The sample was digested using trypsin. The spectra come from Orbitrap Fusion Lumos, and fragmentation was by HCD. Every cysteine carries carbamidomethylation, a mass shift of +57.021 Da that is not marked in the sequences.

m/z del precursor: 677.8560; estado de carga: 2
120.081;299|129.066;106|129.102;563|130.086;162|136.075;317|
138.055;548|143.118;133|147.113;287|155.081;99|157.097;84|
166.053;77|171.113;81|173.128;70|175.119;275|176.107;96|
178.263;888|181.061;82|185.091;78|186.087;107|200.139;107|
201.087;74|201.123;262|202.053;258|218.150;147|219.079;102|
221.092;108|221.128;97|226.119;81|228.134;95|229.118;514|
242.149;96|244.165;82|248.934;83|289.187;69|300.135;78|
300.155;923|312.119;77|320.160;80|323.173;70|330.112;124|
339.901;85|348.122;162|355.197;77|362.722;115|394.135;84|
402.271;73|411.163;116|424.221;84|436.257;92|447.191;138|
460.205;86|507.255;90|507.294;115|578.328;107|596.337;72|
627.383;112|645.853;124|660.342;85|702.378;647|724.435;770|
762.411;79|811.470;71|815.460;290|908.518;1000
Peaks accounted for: 129.102 y1-18; 130.086 y1-17; 147.113 y1; 200.139 y2-18; 201.123 a2; 218.150 y2; 229.118 b2; 289.187 y3; 300.155 b3; 323.173 PPQ internal; 330.112 EAM[+15.9949]-18 internal; 348.122 EAM[+15.9949] internal; 362.722 y7^2; 402.271 y4; 436.257 PPQL internal; 447.191 b4; 507.255 PSPPQ internal; 507.294 PPQLA internal; 578.328 PPQLAA internal; 627.383 y6; 645.853 precursor-64^2; 724.435 y7; 811.470 y8; 908.518 y9
Proposed sequence: VEAM[+15.9949]PSPPQLAAK
P(correct): 0.99
PTMs: oxidation on M4; Calculated mass: 1353.6962 Da; Share of listed intensity explained: 49%; Cleavages seen: 10 of 12; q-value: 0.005; Neutral mass: 1353.697 Da; Order not shown by the fragments: V1-E2, P8-Q9